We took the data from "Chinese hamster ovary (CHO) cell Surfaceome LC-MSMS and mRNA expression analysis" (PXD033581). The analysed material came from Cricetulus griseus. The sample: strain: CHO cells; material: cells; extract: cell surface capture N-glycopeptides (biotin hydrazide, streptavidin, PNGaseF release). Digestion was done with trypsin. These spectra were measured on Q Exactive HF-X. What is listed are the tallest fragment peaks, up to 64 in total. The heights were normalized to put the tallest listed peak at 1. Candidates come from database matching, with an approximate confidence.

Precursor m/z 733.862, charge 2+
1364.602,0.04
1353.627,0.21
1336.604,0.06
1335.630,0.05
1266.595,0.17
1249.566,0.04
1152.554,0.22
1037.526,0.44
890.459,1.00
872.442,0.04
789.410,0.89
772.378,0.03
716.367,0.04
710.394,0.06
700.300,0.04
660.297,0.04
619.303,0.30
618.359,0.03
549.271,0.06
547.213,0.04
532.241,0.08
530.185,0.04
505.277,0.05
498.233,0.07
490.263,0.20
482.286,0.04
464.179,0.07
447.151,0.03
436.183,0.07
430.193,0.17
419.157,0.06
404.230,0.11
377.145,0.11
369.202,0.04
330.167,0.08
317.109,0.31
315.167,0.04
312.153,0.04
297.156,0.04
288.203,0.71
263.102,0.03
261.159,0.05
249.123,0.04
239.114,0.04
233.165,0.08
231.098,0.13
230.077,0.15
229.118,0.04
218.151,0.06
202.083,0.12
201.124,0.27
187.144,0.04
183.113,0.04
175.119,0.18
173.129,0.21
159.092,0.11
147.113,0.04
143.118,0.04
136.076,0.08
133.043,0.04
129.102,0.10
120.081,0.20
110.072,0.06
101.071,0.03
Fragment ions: 175.12 = y1, 288.20 = y2, 490.26 = y4, 619.30 = y5, 789.41 = y7, 890.46 = y8, 1037.53 = y9, 1152.55 = y10, 1266.60 = y11, 1353.63 = y12, 201.12 = b2, 315.17 = b3, 430.19 = b4, 772.38 = y7-NH3, 872.44 = y8-H2O, 1249.57 = y11-NH3, 1336.60 = y12-NH3, 183.11 = b2-H2O, 297.16 = b3-H2O, 660.30 = b6-H2O, 173.13 = a2, 202.08 = int(SN), 229.12 = int(DL), 230.08 = int(NN(+0.98)), 249.12 = int(FT), 263.10 = int(N(+0.98)F), 312.15 = int(LES-H2O), 317.11 = int(SNN(+0.98)), 330.17 = int(LES), 377.15 = int(NN(+0.98)F), 464.18 = int(SNN(+0.98)F), 120.08 = imm. F
Candidates, best first:
1) ISNN(+0.98)FTGLESDLR (firm)
Modifications: deamidation on N4
Formula: C62H99N17O24
Intensity explained: 78%
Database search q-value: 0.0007
Neutral mass: 1465.709 Da